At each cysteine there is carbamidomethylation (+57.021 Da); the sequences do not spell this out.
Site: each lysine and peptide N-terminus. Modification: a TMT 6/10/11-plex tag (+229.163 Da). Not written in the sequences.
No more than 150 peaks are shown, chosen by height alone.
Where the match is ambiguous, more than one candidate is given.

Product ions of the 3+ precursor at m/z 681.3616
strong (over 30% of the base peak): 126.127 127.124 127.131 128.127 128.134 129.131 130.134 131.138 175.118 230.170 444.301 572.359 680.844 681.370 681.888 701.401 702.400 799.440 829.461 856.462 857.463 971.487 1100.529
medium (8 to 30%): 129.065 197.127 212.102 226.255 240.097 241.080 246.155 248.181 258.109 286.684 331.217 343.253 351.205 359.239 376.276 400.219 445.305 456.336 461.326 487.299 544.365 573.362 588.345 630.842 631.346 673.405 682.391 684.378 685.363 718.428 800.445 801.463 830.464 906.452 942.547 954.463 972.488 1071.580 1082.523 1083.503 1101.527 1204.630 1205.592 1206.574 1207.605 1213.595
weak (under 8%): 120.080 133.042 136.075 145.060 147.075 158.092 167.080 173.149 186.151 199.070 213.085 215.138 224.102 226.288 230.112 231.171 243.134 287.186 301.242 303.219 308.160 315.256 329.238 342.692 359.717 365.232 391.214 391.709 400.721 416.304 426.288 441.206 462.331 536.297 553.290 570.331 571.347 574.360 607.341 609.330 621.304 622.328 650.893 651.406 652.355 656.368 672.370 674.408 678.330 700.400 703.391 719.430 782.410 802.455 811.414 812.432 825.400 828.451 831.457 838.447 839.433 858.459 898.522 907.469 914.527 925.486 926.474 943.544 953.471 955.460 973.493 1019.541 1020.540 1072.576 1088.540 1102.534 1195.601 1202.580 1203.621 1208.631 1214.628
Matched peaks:
| m/z | ion |
|---|---|
| 126.13 | reporter |
| 127.12 | reporter |
| 127.13 | reporter |
| 128.13 | reporter |
| 128.13 | reporter |
| 129.13 | reporter |
| 130.13 | reporter |
| 131.14 | reporter |
| 158.09 | y1-17 |
| 175.12 | y1 |
| 212.10 | internal-PN |
| 215.14 | internal-LE-28 |
| 230.11 | internal-TQ |
| 230.17 | tag ion |
| 231.17 | tag ion isotope |
| 240.10 | internal-QE-18 |
| 243.13 | internal-LE |
| 246.16 | y2 |
| 258.11 | internal-QE |
| 303.22 | a1 |
| 331.22 | b1 |
| 342.69 | y6-18^2 |
| 359.24 | y3 |
| 391.21 | y7-18^2 |
| 391.71 | y7-17^2 |
| 400.22 | y7^2 |
| 400.72 | y7^2 isotope |
| 416.30 | a2 |
| 426.29 | b2-18 |
| 441.21 | internal-PNTQ |
| 444.30 | b2 |
| 445.31 | b2 isotope |
| 487.30 | y4 |
| 544.37 | a3 |
| 570.33 | y5-18 |
| 572.36 | b3 |
| 573.36 | b3 isotope |
| 574.36 | b3 2nd isotope |
| 588.35 | y5 |
| 673.41 | a4 |
| 674.41 | a4 isotope |
| 684.38 | b4-17 |
| 685.36 | y6-17 |
| 701.40 | b4 |
| 702.40 | b4 isotope |
| 782.41 | y7-17 |
| 799.44 | y7 |
| 800.45 | y7 isotope |
| 801.46 | a5 |
| 812.43 | b5-17 |
| 829.46 | b5 |
| 830.46 | b5 isotope |
| 838.45 | y8-18 |
| 839.43 | y8-17 |
| 856.46 | y8 |
| 857.46 | y8 isotope |
| 858.46 | y8 2nd isotope |
| 942.55 | b6 |
| 943.54 | b6 isotope |
| 953.47 | y9-18 |
| 954.46 | y9-17 |
| 955.46 | y9-17 isotope |
| 971.49 | y9 |
| 972.49 | y9 isotope |
| 973.49 | y9 2nd isotope |
| 1071.58 | b7 |
| 1072.58 | b7 isotope |
| 1082.52 | y10-18 |
| 1083.50 | y10-17 |
| 1100.53 | y10 |
| 1101.53 | y10 isotope |
| 1102.53 | y10 2nd isotope |
| 1195.60 | y11-18 |
Putative peptide: TLQEQLEN(+0.98)GPNTQLAR (near certain)
PTMs: deamidation on N8 | Elemental formula: C83[13C]4H145N24[15N]O31 | Explained intensity: 69% | Protein: Ribosome-binding protein 1 (RRBP1, Q9P2E9) | Location: 782-797 | Order not shown by the fragments: P10-N11

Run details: organism=Homo sapiens. Sample conditions: strain: SaOS-2; material: osteosarcoma cells; tmt mix: MST4 overexpression and empty vector control, three replicates each. Proteins were digested with trypsin. Mass spectrometer Orbitrap Fusion, fragmentation HCD.